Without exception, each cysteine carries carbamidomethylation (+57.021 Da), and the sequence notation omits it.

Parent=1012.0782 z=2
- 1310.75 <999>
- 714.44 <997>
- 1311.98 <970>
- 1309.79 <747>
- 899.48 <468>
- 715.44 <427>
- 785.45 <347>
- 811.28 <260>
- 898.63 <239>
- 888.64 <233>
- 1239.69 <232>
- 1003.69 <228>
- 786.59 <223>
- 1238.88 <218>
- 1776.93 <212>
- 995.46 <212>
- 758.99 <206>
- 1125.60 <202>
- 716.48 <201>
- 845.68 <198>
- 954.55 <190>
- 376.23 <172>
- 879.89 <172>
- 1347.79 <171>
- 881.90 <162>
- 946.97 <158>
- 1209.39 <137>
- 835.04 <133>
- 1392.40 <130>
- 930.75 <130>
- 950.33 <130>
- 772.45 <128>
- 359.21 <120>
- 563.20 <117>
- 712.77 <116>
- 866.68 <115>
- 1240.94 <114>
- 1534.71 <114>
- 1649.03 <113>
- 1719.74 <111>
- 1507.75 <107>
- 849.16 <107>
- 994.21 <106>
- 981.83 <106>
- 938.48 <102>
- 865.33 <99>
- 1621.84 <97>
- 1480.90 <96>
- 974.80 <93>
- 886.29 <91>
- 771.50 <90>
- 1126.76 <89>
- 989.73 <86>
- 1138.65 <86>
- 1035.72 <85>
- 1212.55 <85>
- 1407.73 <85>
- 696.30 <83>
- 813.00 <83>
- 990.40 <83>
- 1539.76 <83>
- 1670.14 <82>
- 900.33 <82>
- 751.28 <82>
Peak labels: {"y3": 376.23, "y6": 714.44, "y7": 785.45, "y8": 898.63, "b7": 771.50, "b8": 899.48, "b10": 1125.60, "b12": 1309.79, "b14": 1534.71, "b16^2": 888.64, "y3-NH3": 359.21, "y6 13C": 715.44, "y7 13C": 786.59, "b8 13C": 900.33, "b10 13C": 1126.76}
Best hit: LLESTARQPELAPQLQTK (90%)
Chemical formula: C88H151N25O29; Intensity explained: 36%; Backbone bonds with an ion: 8 of 17; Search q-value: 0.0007; Order not fixed by the main ion series: L1-R7, P9-E10, P13-Q14, T17-K18

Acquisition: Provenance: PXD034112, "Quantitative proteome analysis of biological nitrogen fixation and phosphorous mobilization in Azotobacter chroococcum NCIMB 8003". Recorded for this sample: organism: Azotobacter chroococcum; strain: NCIMB 8003; material: cells. Protease used: trypsin. Tandem mass spectra were obtained on Orbitrap Fusion by means of CID fragmentation. Fragment m/z values are accurate only to about 0.5.